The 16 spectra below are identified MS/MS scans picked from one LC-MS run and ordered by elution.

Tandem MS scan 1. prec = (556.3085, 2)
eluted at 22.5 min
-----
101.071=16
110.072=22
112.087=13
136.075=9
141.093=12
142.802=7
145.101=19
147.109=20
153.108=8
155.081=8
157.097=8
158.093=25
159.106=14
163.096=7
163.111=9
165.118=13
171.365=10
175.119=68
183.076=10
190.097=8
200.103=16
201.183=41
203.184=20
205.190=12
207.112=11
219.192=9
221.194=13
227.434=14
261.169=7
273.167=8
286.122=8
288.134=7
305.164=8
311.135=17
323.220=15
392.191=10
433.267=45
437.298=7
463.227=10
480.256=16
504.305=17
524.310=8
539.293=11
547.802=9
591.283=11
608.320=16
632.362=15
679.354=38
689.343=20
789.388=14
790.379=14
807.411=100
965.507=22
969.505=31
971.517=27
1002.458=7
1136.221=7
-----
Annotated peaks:
ion	m/z
y1	175.119
y4	480.256
y5	608.320
y6	679.354
b1	433.267
b2	504.305
b3	632.362
y1-NH3	158.093
y2-NH3	305.164
y3-NH3	392.191
y4-NH3	463.227
y5-NH3	591.283
precursor-NH3 2+	547.802
immonium Q	101.071
immonium R-NH3	112.087
Proposed sequence: [+304.2054]-QAQASFR 0.90

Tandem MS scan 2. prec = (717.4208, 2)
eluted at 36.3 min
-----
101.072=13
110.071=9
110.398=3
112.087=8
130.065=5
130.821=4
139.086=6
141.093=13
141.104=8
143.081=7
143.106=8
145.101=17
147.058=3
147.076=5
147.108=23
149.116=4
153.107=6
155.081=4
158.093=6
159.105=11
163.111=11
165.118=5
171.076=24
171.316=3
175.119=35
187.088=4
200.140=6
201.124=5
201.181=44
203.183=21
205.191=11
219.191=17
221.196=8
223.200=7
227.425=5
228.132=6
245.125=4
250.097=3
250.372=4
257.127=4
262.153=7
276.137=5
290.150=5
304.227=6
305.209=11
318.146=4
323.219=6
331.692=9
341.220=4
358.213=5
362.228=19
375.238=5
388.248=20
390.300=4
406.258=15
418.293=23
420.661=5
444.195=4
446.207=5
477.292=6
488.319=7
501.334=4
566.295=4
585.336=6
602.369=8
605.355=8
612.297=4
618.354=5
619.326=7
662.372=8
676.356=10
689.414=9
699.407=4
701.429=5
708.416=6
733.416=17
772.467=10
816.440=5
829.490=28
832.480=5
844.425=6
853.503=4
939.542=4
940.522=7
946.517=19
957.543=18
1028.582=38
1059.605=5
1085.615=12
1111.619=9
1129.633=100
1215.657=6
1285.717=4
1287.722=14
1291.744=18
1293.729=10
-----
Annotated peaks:
ion	m/z
y1	175.119
y2	262.153
y3	375.238
y4	488.319
y5	602.369
y6	701.429
y7	772.467
y8	829.490
y9	957.543
y10	1028.582
b1	406.258
b2	477.292
b3	605.355
b4	662.372
b5	733.416
b6	832.480
b7	946.517
b8	1059.605
y1-NH3	158.093
y2-NH3	245.125
y3-NH3	358.213
y5-NH3	585.336
y9-H2O	939.542
y9-NH3	940.522
precursor-H2O 2+	708.416
int GAV	228.132
int NLI	341.220
immonium Q	101.072
immonium R-NH3	112.087
Proposed sequence: [+304.2054]-TAQGAVNLISR 0.99

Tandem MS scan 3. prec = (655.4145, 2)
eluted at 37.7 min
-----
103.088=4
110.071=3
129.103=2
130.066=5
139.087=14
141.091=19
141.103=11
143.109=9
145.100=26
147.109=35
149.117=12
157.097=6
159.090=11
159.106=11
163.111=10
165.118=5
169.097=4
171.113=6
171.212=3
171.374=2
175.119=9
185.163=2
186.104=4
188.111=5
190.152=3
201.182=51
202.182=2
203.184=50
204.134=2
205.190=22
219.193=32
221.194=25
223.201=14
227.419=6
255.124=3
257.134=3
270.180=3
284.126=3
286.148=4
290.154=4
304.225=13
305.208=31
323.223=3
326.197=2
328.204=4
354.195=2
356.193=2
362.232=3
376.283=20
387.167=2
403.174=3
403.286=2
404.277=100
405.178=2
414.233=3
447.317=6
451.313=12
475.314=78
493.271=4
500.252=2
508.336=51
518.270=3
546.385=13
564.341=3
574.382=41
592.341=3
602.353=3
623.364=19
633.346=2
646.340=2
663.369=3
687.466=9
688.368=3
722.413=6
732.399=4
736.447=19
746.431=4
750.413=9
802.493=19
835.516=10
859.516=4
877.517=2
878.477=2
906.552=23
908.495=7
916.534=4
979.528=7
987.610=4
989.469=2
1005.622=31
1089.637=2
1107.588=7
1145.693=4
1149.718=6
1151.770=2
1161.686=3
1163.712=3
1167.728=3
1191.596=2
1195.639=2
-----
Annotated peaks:
ion	m/z
y1	451.313
y2	508.336
y3	623.364
y4	736.447
y5	835.516
y6	906.552
b1	404.277
b2	475.314
b3	574.382
b4	687.466
b5	802.493
b6	859.516
a1	376.283
a2	447.317
a3	546.385
Proposed sequence: [+304.2054]-VAVLDGK[+304.2054] 0.98

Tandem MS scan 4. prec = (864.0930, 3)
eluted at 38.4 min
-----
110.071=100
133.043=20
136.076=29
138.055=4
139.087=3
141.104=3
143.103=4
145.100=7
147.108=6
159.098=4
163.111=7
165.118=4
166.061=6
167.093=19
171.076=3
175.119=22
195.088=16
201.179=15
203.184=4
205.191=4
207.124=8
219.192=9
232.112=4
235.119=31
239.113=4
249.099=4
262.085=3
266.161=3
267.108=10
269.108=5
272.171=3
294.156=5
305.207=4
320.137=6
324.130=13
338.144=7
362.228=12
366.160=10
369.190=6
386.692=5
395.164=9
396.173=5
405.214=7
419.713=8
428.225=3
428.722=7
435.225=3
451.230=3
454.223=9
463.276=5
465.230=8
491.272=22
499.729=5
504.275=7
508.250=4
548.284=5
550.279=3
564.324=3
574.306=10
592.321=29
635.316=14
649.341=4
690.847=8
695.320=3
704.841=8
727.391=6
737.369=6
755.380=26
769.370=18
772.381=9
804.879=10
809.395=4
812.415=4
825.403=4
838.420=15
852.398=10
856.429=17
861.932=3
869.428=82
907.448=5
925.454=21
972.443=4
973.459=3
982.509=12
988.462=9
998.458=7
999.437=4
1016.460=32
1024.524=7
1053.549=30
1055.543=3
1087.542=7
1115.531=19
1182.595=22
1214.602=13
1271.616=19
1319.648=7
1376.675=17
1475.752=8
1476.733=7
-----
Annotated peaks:
ion	m/z
y1	175.119
y3	405.214
y4	504.275
y5	635.316
y6	772.381
y6 2+	386.692
y7	869.428
y7 2+	435.225
y8	982.509
y9	1053.549
y10	1182.595
y11	1319.648
y12	1376.675
y13	1475.752
b1	362.228
b2	491.272
b3	592.321
b4	755.380
b5	856.429
b6	1016.460
b7	1115.531
b8	1214.602
b9	1271.616
b10 2+	704.841
b11 2+	769.370
b12 2+	804.879
y7-NH3	852.398
b3-H2O	574.306
b4-H2O	737.369
b5-H2O	838.420
b6-H2O	998.458
a2	463.276
a3	564.324
a4	727.391
a6	988.462
a7	1087.542
int GH-CO	167.093
int GH	195.088
int PH-CO	207.124
int PH	235.119
int HE-CO	239.113
int HE-H2O	249.099
int TC[+57.0215]	262.085
int HE	267.108
int HM	269.108
int VGH	294.156
int HEA-H2O	320.137
int GHE	324.130
int HEA	338.144
int PHM	366.160
int GHEA	395.164
int HEAL	451.230
int PHMV	465.230
int PHMVTE	695.320
immonium H	110.071
immonium C(cam)	133.043
immonium Y	136.076
Proposed sequence: [+304.2054]-GETYTC[+57.0215]VVGHEALPHMVTER 0.99

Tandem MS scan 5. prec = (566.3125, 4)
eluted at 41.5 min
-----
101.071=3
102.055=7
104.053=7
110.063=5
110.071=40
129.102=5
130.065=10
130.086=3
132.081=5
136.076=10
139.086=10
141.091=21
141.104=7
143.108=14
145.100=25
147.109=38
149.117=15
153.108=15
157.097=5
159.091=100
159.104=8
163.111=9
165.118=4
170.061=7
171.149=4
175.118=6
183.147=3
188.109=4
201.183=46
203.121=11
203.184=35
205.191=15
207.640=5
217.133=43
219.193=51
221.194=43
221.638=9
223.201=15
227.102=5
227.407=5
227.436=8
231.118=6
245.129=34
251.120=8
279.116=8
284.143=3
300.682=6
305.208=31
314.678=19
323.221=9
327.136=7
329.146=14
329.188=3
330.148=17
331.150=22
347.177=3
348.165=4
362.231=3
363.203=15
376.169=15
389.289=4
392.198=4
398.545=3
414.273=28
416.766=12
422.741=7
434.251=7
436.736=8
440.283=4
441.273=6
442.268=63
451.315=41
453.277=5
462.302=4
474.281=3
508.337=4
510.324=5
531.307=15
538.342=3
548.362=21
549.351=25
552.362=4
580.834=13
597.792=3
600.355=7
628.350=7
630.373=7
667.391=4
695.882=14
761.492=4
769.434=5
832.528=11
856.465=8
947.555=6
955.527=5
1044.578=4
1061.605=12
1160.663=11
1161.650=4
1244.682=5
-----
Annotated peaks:
ion	m/z
y1	451.315
y2	548.362
y4	761.492
y5	832.528
y5 2+	416.766
y6	947.555
y6 2+	474.281
y7	1061.605
y7 2+	531.307
y8	1160.663
y8 2+	580.834
y9 2+	630.373
y10 2+	695.882
y11 2+	769.434
b1	442.268
b1 2+	221.638
b2	628.350
b2 2+	314.678
b3 2+	363.203
b4 2+	436.736
y7-NH3	1044.578
a1	414.273
a2	600.355
int VND	329.146
int PFM	376.169
immonium M	104.053
immonium H	110.071
immonium W	159.091
Proposed sequence: [+304.2054]-HWPFMVVNDAGRPK[+304.2054] 0.99

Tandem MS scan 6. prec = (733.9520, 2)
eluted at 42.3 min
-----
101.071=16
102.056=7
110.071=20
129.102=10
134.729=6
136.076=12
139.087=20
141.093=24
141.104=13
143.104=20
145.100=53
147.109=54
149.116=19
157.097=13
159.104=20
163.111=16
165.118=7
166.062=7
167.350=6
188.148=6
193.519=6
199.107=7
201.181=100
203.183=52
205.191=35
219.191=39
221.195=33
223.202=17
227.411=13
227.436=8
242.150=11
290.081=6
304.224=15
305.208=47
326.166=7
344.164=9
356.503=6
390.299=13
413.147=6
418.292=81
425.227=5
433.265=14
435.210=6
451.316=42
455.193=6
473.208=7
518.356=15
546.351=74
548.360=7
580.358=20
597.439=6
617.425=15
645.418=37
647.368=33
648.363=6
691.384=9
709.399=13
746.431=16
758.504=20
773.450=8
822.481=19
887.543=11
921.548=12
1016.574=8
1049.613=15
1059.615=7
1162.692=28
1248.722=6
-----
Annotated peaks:
ion	m/z
y1	451.316
y2	580.358
y3	709.399
y4	822.481
y5	921.548
y6	1049.613
b1	418.292
b2	546.351
b3	645.418
b4	758.504
b5	887.543
b6	1016.574
y3-H2O	691.384
a1	390.299
a2	518.356
a3	617.425
immonium Q	101.071
immonium E	102.056
whole tag	305.208
Proposed sequence: [+304.2054]-IQVLEEK[+304.2054] 0.95

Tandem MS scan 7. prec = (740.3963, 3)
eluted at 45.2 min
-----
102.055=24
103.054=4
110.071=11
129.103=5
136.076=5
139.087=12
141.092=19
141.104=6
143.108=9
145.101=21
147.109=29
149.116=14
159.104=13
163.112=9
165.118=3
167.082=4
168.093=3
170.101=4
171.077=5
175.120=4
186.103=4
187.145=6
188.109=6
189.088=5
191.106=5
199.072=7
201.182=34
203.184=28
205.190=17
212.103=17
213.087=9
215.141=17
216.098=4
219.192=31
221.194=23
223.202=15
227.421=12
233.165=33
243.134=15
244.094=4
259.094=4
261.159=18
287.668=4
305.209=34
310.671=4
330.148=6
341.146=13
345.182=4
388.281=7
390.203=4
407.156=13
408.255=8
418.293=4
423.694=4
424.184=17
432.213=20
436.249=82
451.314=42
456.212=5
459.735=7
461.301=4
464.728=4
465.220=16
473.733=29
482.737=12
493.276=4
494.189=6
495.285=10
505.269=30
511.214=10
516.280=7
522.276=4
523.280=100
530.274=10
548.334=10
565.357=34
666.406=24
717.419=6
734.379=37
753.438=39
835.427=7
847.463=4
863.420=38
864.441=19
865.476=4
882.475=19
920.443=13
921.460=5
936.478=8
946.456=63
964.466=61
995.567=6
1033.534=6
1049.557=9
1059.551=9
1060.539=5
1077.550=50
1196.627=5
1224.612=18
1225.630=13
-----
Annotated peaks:
ion	m/z
y1	451.314
y2	565.357
y3	666.406
y4	753.438
y5	882.475
y6	995.567
b1	436.249
b2	523.280
b4	734.379
b5	863.420
b6	964.466
b7	1077.550
b8	1224.612
y2-NH3	548.334
b2-H2O	505.269
b6-H2O	946.456
b7-H2O	1059.551
b7-NH3	1060.539
a1	408.255
a2	495.285
a5	835.427
a7	1049.557
a8	1196.627
int ST-H2O	171.077
int ST	189.088
int PN	212.103
int TN	216.098
int LF-CO	233.165
int LE	243.134
int LF	261.159
int PNE	341.146
int FLE	390.203
immonium E	102.055
whole tag	305.209
Proposed sequence: [+304.2054]-MSPNETLFLESTNK[+304.2054] 0.99

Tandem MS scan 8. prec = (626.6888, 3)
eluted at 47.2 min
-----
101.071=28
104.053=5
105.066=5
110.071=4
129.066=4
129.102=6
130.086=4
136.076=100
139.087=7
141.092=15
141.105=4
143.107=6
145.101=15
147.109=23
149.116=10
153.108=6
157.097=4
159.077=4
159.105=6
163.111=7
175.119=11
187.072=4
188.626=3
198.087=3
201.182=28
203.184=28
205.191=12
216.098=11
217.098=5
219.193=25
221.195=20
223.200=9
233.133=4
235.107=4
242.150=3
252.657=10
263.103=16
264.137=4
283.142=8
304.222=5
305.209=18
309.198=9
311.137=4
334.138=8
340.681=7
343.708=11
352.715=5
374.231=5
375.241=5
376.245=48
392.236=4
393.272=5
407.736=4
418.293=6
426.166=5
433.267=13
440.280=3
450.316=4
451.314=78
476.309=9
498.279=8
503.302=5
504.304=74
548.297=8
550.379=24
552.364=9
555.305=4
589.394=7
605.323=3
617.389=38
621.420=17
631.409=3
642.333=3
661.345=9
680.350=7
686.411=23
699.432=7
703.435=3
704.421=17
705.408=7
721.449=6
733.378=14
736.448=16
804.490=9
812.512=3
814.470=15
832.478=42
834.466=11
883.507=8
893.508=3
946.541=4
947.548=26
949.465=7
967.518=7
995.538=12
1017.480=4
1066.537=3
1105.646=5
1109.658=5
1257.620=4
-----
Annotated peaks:
ion	m/z
y1	451.314
y2	550.379
y3	621.420
y4	736.448
y5	883.507
b1	376.245
b2	504.304
b3	617.389
b4	704.421
b5	832.478
b6	995.538
b8	1257.620
b4-H2O	686.411
b5-H2O	814.470
a2	476.309
a3	589.394
int FD-CO	235.107
int FD	263.103
int YF-CO	283.142
int YF	311.137
int FDA	334.138
int YFD	426.166
immonium Q	101.071
immonium Y	136.076
whole tag	305.209
Proposed sequence: [+304.2054]-AQLSQYFDAVK[+304.2054] 0.99

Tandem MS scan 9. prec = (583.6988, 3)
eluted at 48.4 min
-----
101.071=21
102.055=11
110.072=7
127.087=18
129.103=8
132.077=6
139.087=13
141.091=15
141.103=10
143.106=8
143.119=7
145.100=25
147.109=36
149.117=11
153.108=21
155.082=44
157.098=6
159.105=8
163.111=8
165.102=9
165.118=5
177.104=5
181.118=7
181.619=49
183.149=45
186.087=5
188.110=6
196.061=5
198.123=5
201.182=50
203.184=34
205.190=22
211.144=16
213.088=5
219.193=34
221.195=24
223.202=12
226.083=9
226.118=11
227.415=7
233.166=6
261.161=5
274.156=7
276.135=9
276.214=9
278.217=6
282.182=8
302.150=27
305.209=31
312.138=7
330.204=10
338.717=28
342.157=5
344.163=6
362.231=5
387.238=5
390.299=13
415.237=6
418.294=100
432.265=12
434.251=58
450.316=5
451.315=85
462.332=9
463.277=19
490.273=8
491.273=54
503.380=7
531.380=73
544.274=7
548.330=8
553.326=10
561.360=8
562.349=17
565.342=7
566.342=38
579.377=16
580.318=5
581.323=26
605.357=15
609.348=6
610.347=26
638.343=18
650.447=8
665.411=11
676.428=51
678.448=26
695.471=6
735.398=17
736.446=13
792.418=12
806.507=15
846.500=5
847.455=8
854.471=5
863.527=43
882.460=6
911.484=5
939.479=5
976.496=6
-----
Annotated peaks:
ion	m/z
y1	451.315
y2	579.377
y3	676.428
y3 2+	338.717
b1	418.294
b2	531.380
b3	678.448
b4	806.507
b5	863.527
y2-NH3	562.349
y3-NH3 2+	330.204
b5-NH3	846.500
a1	390.299
a2	503.380
a3	650.447
immonium Q	101.071
whole tag	305.209
Proposed sequence: [+304.2054]-LIFQGPLPQK[+304.2054] 0.99

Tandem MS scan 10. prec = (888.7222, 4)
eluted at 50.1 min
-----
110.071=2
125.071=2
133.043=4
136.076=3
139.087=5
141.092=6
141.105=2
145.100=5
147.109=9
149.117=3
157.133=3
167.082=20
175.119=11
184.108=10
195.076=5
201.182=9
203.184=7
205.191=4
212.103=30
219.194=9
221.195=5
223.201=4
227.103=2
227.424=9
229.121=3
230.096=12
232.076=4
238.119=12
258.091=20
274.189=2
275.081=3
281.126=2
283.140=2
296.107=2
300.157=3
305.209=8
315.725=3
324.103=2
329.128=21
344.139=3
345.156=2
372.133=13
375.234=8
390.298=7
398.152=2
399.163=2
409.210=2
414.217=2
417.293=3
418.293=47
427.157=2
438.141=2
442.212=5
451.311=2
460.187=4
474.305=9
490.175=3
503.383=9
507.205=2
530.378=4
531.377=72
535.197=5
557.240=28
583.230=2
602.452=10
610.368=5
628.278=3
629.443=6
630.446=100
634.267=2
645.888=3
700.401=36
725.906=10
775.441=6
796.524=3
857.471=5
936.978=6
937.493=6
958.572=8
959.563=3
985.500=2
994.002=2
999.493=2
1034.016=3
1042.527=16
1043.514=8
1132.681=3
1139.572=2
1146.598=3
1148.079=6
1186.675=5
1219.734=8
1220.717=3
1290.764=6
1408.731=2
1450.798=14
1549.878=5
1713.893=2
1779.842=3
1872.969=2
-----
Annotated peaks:
ion	m/z
y1	175.119
y2	274.189
y3	375.234
y4	474.305
y6	700.401
y7	1132.681
y8	1219.734
y8 2+	610.368
y9	1290.764
y9 2+	645.888
y10	1450.798
y10 2+	725.906
y11	1549.878
y11 2+	775.441
y13	1872.969
y13 2+	936.978
y14 2+	994.002
y15 2+	1042.527
y17 2+	1148.079
b1	418.293
b2	531.377
b3	630.446
b6	958.572
b8	1186.675
y14-NH3 2+	985.500
y15-NH3 2+	1034.016
y17-NH3 2+	1139.572
a1	390.298
a2	503.383
a3	602.452
int PN-CO	184.108
int PN	212.103
int PE	227.103
int PC[+57.0215]-CO	230.096
int C[+57.0215]A	232.076
int PC[+57.0215]	258.091
int NC[+57.0215]	275.081
int APN	283.140
int C[+57.0215]Y-CO	296.107
int ALD	300.157
int C[+57.0215]Y	324.103
int PC[+57.0215]A	329.128
int C[+57.0215]AL	345.156
int PNC[+57.0215]	372.133
int NC[+57.0215]Y	438.141
int PC[+57.0215]AL	442.212
int C[+57.0215]ALD	460.187
int PNC[+57.0215]Y	535.197
int PC[+57.0215]ALD	557.240
int PNPNC[+57.0215]	583.230
int PC[+57.0215]ALDA	628.278
int PNC[+57.0215]YV	634.267
immonium C(cam)	133.043
immonium Y	136.076
Proposed sequence: [+304.2054]-LLVPC[+57.0215]ALDAPNPNC[+57.0215]YVC[+57.0215]ASK[+304.2054]PEVTVR 0.99

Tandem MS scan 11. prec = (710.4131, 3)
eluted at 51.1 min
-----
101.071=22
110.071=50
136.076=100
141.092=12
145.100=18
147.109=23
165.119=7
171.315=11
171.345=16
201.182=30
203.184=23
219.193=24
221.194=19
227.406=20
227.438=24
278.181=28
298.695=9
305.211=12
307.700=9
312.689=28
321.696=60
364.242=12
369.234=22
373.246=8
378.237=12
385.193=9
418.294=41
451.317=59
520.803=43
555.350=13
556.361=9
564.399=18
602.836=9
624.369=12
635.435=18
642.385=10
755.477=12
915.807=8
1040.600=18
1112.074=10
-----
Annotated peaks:
ion	m/z
y1	451.317
y2	564.399
y3	635.435
b1	418.294
b2	555.350
b2 2+	278.181
b3	642.385
b3 2+	321.696
b4	755.477
b4 2+	378.237
b7	1040.600
b7 2+	520.803
b3-H2O	624.369
b3-H2O 2+	312.689
b4-H2O 2+	369.234
immonium Q	101.071
immonium H	110.071
immonium Y	136.076
whole tag	305.211
Proposed sequence: [+304.2054]-LHSLLGDYYQAIK[+304.2054] 0.99

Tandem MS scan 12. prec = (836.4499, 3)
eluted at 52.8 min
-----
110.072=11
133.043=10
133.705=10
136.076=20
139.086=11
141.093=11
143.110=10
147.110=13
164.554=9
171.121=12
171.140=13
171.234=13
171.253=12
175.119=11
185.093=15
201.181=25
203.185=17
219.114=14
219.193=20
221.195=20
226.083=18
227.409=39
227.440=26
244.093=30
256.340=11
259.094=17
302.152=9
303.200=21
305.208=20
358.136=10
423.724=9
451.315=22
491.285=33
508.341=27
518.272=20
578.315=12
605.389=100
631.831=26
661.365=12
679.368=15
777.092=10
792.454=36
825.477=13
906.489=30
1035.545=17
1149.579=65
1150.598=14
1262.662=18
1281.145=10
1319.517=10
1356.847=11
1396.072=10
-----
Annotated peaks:
ion	m/z
y1	451.315
y2	508.341
y3	605.389
y3 2+	303.200
y5	825.477
b1	491.285
b2	578.315
b3	679.368
b4	792.454
b5	906.489
b6	1035.545
b7	1149.579
b8	1262.662
b3-H2O	661.365
int NE-H2O	226.083
int NE	244.093
int NEN	358.136
immonium Y	136.076
Proposed sequence: [+304.2054]-WSTINENLFATTGYPGK[+304.2054] 0.99

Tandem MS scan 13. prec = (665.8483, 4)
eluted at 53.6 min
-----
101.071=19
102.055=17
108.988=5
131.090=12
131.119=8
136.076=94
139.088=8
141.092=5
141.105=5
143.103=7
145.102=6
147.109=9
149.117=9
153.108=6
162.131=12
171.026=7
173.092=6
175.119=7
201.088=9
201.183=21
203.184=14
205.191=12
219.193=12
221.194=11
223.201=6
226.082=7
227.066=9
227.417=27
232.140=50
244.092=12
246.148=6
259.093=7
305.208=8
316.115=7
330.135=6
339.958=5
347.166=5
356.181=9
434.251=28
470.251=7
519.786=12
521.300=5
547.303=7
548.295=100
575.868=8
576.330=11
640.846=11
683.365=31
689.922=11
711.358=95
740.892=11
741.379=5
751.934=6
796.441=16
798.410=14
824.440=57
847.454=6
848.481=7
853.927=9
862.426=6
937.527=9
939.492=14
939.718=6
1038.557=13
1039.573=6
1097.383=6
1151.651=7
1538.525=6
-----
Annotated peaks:
ion	m/z
y1	175.119
y2	232.140
y3	347.166
y5	939.492
y5 2+	470.251
y6	1038.557
y6 2+	519.786
y7	1151.651
y7 2+	576.330
y8 2+	640.846
y10 2+	740.892
y11 2+	798.410
y12 2+	862.426
b1	434.251
b2	548.295
b3	711.358
b4	824.440
b5	937.527
y3-NH3	330.135
y12-NH3 2+	853.927
a3	683.365
int AE-CO	173.092
int AE	201.088
int QD	244.092
int EE	259.093
int DAE	316.115
immonium Q	101.071
immonium E	102.055
immonium Y	136.076
Proposed sequence: [+304.2054]-ENYLIQDAEEIVC[+57.0215]K[+304.2054]DGR 0.99

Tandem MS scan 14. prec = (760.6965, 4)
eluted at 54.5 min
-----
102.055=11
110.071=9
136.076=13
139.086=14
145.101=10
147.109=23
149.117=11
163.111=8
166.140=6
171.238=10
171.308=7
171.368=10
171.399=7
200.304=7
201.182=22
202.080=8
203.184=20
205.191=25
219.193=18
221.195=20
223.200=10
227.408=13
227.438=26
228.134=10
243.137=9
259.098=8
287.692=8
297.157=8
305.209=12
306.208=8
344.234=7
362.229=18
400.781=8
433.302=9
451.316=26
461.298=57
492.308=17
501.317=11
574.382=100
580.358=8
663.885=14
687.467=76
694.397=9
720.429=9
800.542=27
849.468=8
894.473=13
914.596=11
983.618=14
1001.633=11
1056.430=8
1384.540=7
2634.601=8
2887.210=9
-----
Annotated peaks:
ion	m/z
y1	451.316
y2	580.358
y3	694.397
y5	894.473
y6 2+	663.885
y7 2+	720.429
y9 2+	849.468
b1	362.229
b2	461.298
b3	574.382
b4	687.467
b5	800.542
b6	914.596
b7	1001.633
b7-H2O	983.618
a2	433.302
int NS	202.080
int LN	228.134
immonium E	102.055
whole tag	305.209
Proposed sequence: [+304.2054]-GVLLLNSVELEELK[+304.2054]AENEK[+304.2054] 0.99

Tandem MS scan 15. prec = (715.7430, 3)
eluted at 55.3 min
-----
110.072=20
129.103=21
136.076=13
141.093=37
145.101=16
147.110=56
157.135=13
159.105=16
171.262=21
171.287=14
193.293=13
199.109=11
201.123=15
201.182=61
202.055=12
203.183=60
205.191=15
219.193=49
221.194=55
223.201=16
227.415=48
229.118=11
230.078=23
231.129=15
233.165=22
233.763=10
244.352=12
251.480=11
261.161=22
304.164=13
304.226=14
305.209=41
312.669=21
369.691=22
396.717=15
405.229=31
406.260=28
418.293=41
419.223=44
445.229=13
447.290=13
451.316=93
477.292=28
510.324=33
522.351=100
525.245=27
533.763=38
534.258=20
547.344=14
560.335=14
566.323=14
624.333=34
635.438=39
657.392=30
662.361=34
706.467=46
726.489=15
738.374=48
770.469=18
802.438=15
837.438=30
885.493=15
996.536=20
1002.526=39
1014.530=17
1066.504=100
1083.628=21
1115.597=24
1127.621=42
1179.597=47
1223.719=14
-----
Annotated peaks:
ion	m/z
y1	451.316
y2	522.351
y3	635.438
y4	706.467
b1	406.260
b2	477.292
b3	624.333
b4	738.374
b5	837.438
b7	1066.504
b8	1179.597
b3-CH4SO	560.335
b8-CH4SO	1115.597
whole tag	305.209
Proposed sequence: [+304.2054]-TAM[+15.9949]NVNDLFLAIAK[+304.2054] 0.99

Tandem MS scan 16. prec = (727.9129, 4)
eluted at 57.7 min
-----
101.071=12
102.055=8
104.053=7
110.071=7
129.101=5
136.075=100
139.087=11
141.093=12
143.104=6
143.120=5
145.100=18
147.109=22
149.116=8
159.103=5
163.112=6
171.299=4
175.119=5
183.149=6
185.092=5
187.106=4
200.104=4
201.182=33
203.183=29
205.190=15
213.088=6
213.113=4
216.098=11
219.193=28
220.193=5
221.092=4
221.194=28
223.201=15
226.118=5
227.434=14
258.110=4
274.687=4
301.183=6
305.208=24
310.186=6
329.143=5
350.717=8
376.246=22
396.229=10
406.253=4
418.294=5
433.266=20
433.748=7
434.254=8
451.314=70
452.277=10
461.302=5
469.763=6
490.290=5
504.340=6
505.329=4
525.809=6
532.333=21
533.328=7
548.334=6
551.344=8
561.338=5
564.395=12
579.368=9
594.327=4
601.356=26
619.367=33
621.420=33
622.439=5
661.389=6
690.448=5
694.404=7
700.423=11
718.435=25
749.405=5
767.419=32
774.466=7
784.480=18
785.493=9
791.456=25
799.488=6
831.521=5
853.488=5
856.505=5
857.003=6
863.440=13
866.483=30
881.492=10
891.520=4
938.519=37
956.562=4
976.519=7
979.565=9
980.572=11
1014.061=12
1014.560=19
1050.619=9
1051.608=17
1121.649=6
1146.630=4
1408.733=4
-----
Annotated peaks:
ion	m/z
y1	451.314
y2	579.368
y3	694.404
y4	791.456
y4 2+	396.229
b1	452.277
b2	551.344
b4	767.419
b5	866.483
b6	979.565
b7	1050.619
b8	1121.649
b2-H2O	533.328
b4-H2O	749.405
immonium Q	101.071
immonium E	102.055
whole tag	305.208
b6 isotope	980.572
Proposed sequence: [+304.2054]-FVSEVLAAQEAQSQLLVPDQK[+304.2054] 0.99

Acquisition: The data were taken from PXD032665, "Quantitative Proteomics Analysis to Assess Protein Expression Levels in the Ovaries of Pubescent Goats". The sample derives from Capra hircus. Sample conditions: strain: Anhui white goat; material: ovary; itraq mix: prepubertal and pubertal ovaries. The proteins had been digested by trypsin. Instrument: Q Exactive HF.